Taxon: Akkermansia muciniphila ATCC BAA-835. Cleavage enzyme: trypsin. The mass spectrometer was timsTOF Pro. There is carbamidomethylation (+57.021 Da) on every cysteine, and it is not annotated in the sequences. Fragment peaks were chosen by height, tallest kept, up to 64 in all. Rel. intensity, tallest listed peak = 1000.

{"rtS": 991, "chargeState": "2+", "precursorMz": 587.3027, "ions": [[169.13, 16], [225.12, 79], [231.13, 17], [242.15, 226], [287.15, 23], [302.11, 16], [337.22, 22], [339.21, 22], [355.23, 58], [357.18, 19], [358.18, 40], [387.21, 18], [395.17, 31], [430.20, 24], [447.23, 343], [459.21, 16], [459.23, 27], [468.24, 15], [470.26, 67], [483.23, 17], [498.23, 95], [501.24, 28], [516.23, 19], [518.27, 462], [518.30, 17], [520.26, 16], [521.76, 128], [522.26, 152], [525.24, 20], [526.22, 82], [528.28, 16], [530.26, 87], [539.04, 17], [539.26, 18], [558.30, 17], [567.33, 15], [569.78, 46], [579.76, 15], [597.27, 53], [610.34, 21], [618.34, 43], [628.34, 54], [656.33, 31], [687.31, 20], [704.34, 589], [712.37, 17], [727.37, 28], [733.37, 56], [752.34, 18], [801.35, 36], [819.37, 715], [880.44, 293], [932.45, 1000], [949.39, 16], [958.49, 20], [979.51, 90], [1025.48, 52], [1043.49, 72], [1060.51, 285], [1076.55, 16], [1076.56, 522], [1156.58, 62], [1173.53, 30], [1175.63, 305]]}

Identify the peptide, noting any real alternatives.
IQLDWAGNTR, 99%

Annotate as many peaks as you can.
- b(2)-NH3, 225.12
- b(2), 242.15
- internal DW, 302.11
- b(3)-H2O, 337.22
- b(3), 355.23
- internal QLD, 357.18
- y(4)-NH3, 430.20
- y(4), 447.23
- b(4), 470.26
- y(5)-NH3, 501.24
- y(5), 518.27
- y(9)-H2O++, 521.76
- y(9)-H2O++ isotope, 522.26
- a(5), 628.34
- b(5), 656.33
- y(6)-NH3, 687.31
- y(6), 704.34
- b(6), 727.37
- y(7), 819.37
- b(8)-H2O, 880.44
- y(8), 932.45
- y(9)-NH3, 1043.49
- y(9), 1060.51

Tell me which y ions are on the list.
y4, y5, y6, y7, y8 and y9.